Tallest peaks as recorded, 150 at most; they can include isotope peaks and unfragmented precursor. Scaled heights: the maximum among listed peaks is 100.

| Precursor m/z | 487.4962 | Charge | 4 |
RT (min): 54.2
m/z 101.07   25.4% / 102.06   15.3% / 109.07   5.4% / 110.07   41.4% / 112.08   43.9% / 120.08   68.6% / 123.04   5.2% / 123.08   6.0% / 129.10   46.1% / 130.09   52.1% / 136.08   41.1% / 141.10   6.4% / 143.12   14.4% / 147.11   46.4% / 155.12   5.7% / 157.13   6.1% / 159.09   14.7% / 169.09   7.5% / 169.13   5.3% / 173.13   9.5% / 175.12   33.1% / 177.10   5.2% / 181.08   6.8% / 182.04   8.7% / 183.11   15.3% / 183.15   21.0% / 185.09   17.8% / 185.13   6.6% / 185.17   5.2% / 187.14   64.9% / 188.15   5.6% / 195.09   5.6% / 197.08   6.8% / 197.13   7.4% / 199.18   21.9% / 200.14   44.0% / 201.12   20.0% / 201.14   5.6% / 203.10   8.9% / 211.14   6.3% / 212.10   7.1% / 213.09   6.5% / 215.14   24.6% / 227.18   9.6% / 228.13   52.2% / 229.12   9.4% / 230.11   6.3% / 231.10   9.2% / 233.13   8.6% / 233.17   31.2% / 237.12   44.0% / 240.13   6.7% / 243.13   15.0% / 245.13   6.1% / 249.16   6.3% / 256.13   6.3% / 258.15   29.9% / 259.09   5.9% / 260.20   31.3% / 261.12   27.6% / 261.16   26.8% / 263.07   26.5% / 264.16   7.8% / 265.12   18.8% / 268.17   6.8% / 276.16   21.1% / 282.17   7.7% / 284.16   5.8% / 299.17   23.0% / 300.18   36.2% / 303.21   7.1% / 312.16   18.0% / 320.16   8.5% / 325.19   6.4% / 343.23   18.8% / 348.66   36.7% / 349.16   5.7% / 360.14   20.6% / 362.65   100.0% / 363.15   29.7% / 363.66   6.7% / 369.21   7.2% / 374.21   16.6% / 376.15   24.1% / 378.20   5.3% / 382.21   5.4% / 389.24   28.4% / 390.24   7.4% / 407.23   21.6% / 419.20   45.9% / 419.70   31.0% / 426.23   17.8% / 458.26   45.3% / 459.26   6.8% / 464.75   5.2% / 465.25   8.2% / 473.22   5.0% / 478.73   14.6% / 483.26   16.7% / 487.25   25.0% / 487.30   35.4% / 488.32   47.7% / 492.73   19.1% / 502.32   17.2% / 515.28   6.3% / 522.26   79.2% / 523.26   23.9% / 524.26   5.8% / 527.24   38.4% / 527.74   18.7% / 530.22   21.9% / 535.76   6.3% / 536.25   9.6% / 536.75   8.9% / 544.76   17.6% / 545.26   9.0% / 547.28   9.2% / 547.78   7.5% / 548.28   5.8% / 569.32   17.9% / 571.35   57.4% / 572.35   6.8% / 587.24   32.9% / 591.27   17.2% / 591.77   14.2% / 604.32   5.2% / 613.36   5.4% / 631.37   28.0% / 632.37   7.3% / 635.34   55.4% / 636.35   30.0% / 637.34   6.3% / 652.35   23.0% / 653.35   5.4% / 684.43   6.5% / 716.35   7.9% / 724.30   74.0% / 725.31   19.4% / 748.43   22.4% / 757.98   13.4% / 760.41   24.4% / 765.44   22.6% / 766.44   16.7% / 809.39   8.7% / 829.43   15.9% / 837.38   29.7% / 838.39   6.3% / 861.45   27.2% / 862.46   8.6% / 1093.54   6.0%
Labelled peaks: 147.11 is y1+ | 260.20 is y2+ | 407.23 is y3+ | 522.26 is y4+ | 635.34 is y5+ | 748.43 is y6+ | 530.22 is b4+ | 587.24 is b5+ | 724.30 is b6+ | 362.65 is b6++ | 837.38 is b7+ | 419.20 is b7++ | 492.73 is b8++ | 536.25 is b9++ | 129.10 is y1-H2O+ | 130.09 is y1-NH3+ | 343.23 is y3-CH4SO+ | 458.26 is y4-CH4SO+ | 571.35 is y5-CH4SO+ | 684.43 is y6-CH4SO+ | 547.28 is y9-NH3++ | 527.24 is b9-H2O++ | 591.27 is b10-H2O++ | 809.39 is a7+ | 376.15 is internal LDM[+15.9949] | 101.07 is Imm-Q | 102.06 is Imm-E | 110.07 is Imm-H | 120.08 is Imm-F | 363.15 is b6++ 13C | 363.66 is b6++ 13C2 | 419.70 is b7++ 13C | 459.26 is y4-CH4SO+ 13C | 523.26 is y4+ 13C | 527.74 is b9-H2O++ 13C | 536.75 is b9++ 13C | 547.78 is y9-NH3++ 13C | 548.28 is y9-NH3++ 13C2 | 572.35 is y5-CH4SO+ 13C | 591.77 is b10-H2O++ 13C | 636.35 is y5+ 13C | 725.31 is b6+ 13C | 838.39 is b7+ 13C
First choice: REEDGHLFSQLLDM[+15.9949]LK (high, 99%)
Formula: C84H135N23O28S
Theoretical neutral mass: 1945.9568 Da
Mass error: -0.5 ppm
Intensity explained: 44%
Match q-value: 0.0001
Measured neutral mass: 1945.956 Da
Order taken from the database: R1-D4
Likely also present: TIQTIALITYLM[+15.9949]EHKR, 4+, precursor 487.52. Ions: 175.12 is y1+ | 215.14 is b2+ | 303.21 is y2+ | 569.32 is y4+ | 716.35 is y5+ | 829.43 is y6+ | 1093.54 is y8+

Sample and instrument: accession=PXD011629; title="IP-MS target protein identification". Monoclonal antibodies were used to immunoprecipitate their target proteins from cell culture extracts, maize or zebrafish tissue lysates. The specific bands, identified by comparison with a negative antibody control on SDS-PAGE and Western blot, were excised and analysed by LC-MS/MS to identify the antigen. The sample: material: SDS-PAGE gel band of immunoprecipitate; treatment: immunoprecipitation with monoclonal antibody; extract: antibody pull-down, in-gel digest. The enzyme used for digestion was trypsin. Fragmentation: HCD.